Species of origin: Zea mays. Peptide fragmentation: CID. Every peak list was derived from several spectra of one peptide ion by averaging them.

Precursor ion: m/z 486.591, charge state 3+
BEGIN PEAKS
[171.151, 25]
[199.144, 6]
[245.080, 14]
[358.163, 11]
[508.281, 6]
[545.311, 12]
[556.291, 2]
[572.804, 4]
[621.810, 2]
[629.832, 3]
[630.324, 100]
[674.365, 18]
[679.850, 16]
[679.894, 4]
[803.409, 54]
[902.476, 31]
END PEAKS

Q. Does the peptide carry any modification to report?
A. Modifications to report: none.

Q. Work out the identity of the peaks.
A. 545.31 y5 | 674.37 y6 +E | 803.41 y7 +E | 902.48 y8 +V | 508.28 y9^2 +L | 572.80 y10^2 +E | 630.32 y11^2 +D | 679.85 y12^2 +V | 199.14 b2 +VV | 556.29 b5 +DEL | 621.81 y11-NH3^2 | 171.15 a2 | 245.08 int. DE | 358.16 int. DEL

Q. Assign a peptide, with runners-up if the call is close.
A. VVDELVEEQGGKR - 0.99

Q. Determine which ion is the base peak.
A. The ion y11^2 gives the peak at m/z 630.324; it corresponds to the last 11 residues (DELVEEQGGKR), charge 2+.